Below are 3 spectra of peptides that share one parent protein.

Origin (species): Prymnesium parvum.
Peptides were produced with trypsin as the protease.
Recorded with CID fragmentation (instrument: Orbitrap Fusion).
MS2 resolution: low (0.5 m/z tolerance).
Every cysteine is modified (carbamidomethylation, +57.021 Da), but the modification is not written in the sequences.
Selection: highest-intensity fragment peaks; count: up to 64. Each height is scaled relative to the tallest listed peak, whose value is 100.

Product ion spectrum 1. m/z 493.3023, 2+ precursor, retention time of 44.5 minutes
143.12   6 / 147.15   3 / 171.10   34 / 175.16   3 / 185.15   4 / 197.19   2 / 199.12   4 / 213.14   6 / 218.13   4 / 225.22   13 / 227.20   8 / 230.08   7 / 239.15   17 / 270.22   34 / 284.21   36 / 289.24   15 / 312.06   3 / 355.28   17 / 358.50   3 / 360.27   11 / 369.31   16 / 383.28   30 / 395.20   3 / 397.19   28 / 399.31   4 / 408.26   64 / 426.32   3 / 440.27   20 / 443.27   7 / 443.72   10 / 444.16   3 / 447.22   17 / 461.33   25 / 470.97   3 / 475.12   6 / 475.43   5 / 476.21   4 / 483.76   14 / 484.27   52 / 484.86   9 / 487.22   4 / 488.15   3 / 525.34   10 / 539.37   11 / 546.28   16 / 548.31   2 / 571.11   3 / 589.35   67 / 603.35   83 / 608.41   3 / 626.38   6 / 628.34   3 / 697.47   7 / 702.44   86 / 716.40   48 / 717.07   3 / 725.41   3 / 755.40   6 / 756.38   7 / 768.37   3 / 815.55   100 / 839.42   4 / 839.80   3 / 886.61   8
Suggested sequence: VAILQTAAAK
Posterior probability: 99%
Fragment matches: 815.55 is y8, 702.44 is y7, 589.35 is y6, 408.26 is y8++, 484.27 is precursor-H2O++, 284.21 is b3, 171.10 is b2, 397.19 is b4, 461.33 is y5, 369.31 is a4, 289.24 is y3, 360.27 is y4, 525.34 is b5, 443.72 is y9++, 886.61 is y9, 697.47 is b7, 443.27 is y5-H2O, 143.12 is a2, 626.38 is b6, 839.42 is b9, 218.13 is y2, 147.15 is y1, 768.37 is b8, 608.41 is b6-H2O

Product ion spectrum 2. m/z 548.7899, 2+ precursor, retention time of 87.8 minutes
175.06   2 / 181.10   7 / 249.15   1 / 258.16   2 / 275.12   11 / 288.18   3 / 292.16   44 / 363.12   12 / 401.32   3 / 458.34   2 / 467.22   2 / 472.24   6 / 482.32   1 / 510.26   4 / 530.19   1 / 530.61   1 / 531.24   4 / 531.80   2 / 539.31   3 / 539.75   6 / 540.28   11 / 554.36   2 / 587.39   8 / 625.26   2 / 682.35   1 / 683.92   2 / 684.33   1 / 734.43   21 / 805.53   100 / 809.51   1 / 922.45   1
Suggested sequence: YQAFDALLR
Posterior probability: 99%
Fragment matches: 805.53 is y7, 292.16 is b2, 734.43 is y6, 363.12 is b3, 275.12 is b2-NH3, 587.39 is y5, 472.24 is y4, 539.75 is precursor-H2O++, 510.26 is b4, 288.18 is y2, 401.32 is y3, 625.26 is b5, 467.22 is y8++, 458.34 is y8-H2O++, 922.45 is b8

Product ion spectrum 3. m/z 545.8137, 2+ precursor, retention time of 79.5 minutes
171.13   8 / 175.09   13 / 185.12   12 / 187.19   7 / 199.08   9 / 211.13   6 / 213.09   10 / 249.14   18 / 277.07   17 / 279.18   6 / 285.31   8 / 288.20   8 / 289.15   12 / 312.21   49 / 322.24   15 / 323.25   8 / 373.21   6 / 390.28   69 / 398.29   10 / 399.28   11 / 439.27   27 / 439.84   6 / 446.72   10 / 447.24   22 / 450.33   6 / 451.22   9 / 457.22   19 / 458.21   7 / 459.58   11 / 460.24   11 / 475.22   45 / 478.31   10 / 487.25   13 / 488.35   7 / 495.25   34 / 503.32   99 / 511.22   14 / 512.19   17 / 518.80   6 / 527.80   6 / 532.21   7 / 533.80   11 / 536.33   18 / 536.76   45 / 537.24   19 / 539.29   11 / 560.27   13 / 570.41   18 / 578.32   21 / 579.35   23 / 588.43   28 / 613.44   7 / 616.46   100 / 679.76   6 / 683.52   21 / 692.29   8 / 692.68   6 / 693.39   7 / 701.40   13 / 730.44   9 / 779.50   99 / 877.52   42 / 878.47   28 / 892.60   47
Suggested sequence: TPLYLLTNR
Posterior probability: 99%
Fragment matches: 616.46 is y5, 779.50 is y6, 503.32 is y4, 390.28 is y3, 312.21 is b3, 892.60 is y7, 536.76 is precursor-H2O++, 475.22 is b4, 495.25 is y8++, 588.43 is b5, 683.52 is b6-H2O, 457.22 is b4-H2O, 570.41 is b5-H2O, 701.40 is b6, 175.09 is y1, 289.15 is y2, 199.08 is b2, 171.13 is a2, 458.21 is b4-H2O 13C, 373.21 is y3-NH3

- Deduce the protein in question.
  MIR domain-containing protein (AB1Y20_000761, A0AB34K5R9).